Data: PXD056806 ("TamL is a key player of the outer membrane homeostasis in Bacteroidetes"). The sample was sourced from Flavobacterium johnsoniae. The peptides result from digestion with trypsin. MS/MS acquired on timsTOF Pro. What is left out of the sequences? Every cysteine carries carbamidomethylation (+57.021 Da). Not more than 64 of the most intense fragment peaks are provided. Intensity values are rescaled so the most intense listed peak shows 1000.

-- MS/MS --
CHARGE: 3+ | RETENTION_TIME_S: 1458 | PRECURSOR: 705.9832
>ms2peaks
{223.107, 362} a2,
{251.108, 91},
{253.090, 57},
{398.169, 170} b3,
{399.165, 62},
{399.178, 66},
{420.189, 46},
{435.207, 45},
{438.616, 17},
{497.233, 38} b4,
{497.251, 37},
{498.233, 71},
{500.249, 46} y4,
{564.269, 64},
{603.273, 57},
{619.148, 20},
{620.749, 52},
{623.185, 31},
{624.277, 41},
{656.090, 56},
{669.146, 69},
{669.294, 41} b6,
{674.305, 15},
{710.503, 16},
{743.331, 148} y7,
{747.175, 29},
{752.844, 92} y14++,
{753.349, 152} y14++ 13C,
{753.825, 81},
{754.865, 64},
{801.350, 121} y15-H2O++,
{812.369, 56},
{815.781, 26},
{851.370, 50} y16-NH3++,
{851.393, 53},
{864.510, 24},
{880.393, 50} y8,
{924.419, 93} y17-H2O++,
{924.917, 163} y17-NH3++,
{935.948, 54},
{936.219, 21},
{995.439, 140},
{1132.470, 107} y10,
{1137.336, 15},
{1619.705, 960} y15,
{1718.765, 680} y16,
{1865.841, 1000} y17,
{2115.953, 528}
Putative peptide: SYFVDGTTIHDHGDAHSEK (confident)
PTMs: none; Calculated monoisotopic mass: 2114.9294 Da; Mass error: -0.8 ppm; Matched intensity: 68%; Cleavages seen: 9 of 18; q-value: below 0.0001; Source protein: Uncharacterized protein (SAMN05444388_101168, A0A1M5FYG5); Position in protein: 50-68; Taxon: Flavobacterium johnsoniae